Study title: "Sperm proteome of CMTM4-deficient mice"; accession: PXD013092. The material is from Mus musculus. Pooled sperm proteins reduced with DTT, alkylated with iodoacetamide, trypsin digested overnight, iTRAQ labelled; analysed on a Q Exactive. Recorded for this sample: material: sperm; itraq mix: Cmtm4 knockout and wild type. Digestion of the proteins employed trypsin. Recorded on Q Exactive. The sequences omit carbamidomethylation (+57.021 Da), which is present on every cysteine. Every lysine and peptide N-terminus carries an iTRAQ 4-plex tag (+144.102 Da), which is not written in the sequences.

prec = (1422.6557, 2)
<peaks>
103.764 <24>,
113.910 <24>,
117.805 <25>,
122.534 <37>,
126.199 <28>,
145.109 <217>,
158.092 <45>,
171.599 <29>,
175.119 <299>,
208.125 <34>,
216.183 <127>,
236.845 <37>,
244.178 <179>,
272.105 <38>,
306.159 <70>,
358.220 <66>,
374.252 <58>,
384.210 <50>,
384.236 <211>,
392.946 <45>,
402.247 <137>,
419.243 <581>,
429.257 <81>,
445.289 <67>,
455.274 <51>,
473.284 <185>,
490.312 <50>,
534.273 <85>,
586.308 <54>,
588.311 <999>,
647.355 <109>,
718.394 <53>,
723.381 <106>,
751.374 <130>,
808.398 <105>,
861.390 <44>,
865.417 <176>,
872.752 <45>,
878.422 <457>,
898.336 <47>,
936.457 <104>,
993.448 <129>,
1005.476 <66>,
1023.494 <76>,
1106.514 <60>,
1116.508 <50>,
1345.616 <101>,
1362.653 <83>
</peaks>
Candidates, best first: {"VGTADYGGASEQSDQQLDCALDLMR": "fairly confident, 90%"}
Modifications: only the fixed ones
Chemical formula: C113[13C]3H186N33[15N]O45S2
Calculated monoisotopic mass: 2843.2824 Da
Intensity explained: 86%
Measured neutral mass: 2843.297 Da
Assigned peaks:
145.109: whole tag
158.092: y1-NH3
175.119: y1
216.183: a1
244.178: b1
306.159: y2
374.252: a3
384.236: b3-H2O
402.247: b3
419.243: y3
445.289: a4
455.274: b4-H2O
473.284: b4
534.273: y4
588.311: b5
647.355: y5
718.394: y6
723.381: a6
751.374: b6
808.398: b7
861.390: y7-NH3
865.417: b8
878.422: y7
936.457: b9
993.448: y8
1005.476: b10-H2O
1023.494: b10
1345.616: y11-NH3
1362.653: y11